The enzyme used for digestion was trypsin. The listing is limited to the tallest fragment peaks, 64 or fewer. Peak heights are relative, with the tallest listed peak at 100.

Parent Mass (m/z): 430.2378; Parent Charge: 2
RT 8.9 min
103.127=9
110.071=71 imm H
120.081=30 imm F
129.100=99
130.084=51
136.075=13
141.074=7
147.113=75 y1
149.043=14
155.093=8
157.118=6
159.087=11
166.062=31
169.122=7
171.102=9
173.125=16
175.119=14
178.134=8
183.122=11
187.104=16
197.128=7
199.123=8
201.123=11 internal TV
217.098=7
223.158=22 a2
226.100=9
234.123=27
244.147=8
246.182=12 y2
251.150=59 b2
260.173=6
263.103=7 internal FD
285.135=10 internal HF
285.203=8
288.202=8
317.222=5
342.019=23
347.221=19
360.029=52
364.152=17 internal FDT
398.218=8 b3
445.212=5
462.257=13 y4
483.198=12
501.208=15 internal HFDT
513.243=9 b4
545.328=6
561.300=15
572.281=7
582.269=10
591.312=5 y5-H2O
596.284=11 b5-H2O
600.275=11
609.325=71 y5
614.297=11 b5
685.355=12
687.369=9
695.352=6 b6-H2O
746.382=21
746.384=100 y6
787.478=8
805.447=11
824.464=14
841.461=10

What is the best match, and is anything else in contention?
* LHFDTVK: 0.99

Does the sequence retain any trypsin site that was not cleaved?
It has none.

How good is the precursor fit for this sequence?
Calculated m/z 430.2373 implies an error of +1.3 ppm.